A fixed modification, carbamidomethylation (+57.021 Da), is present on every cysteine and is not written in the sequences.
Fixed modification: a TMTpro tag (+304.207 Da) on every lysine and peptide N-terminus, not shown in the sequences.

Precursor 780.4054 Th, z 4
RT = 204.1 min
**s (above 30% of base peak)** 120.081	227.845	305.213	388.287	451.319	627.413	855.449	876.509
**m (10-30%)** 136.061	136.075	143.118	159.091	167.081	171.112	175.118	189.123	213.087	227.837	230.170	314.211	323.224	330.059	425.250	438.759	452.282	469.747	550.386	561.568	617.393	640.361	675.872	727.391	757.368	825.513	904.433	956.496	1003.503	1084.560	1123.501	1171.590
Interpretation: FTSSQTQSPTPPKPPS(ph)PSFELGL
Probability: 65%
Other contenders: FTSSQTQSPTPPKPPSPS(ph)FELGL (confidence 15%); FTSSQTQSPT(ph)PPKPPSPSFELGL (confidence 5%)
The fragments leave the site open.
Protein: La-related protein 4B (LARP4B, Q92615) | Residues: 509-531 | Taxon: Homo sapiens | Precursor neutral mass: 3117.592 Da
Fragment annotation for the first candidate: 120.08 is F immonium, 171.11 is y(2)-H2O, 189.12 is y(2), 305.21 is whole tag, 452.28 is b(1), 627.41 is internal PPK, 640.36 is b(3), 727.39 is b(4), 825.51 is internal PTPPK, 855.45 is b(5), 956.50 is b(6), 1084.56 is b(7), 1123.50 is y(10), 1171.59 is b(8)

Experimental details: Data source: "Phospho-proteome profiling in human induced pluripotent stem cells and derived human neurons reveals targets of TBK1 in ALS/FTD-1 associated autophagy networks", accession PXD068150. Taxonomy: Homo sapiens. The study identifies TBK1 phosphorylation targets linked to ALS/FTD by comparing isogenic induced pluripotent stem cell lines with different TBK1 genotypes, both as proliferating stem cells and as induced excitatory neurons. Samples were multiplexed with TMTpro 18-plex labels and analysed by phosphoproteomics normalised to protein abundance. Experimental condition: method: TMTpro 18-plex, Orbitrap HCD MS2. Enzymatic digestion was performed using trypsin. Fragmentation = HCD.